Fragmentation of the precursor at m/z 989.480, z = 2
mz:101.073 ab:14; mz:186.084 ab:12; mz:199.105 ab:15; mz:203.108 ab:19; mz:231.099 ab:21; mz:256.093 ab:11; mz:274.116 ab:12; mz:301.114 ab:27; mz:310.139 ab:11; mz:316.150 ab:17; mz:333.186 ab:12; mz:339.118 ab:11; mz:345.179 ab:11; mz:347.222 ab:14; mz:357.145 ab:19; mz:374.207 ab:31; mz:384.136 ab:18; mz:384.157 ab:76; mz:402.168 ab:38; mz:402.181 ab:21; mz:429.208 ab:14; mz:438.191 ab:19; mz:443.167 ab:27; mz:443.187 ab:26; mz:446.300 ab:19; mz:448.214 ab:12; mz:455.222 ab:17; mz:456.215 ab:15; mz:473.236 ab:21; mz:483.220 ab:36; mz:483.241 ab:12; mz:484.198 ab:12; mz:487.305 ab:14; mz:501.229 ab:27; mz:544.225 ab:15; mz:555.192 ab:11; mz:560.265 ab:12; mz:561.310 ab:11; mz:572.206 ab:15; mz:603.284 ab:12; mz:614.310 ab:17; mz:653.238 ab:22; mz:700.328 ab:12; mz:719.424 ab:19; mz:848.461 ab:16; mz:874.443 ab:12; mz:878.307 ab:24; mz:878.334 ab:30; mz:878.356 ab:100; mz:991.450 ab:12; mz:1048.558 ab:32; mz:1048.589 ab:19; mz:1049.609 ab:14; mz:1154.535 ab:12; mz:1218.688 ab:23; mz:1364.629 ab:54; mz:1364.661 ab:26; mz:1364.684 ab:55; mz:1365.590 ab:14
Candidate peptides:
1. TEPTEDSGISLEMAAVTVK	90%
Elemental formula: C83H140N20O33S; Backbone bonds with an ion: 8 of 18; Source protein: General transcription factor II-I (GTF2I, P78347); Position in protein: 222-240; Protein's organism: Homo sapiens; Precursor neutral mass: 1976.945 Da
Ions assigned: 1048.558 y10; 1218.688 y12; 231.099 b2; 203.108 a2; 446.300 y4; 719.424 y7; 848.461 y8; 347.222 y3; 429.208 b4; 874.443 y17^2; 310.139 b3-H2O

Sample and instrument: Organism of origin: Homo sapiens. Digestion of the proteins employed trypsin. Measurements were performed with TripleTOF 5600 as the instrument.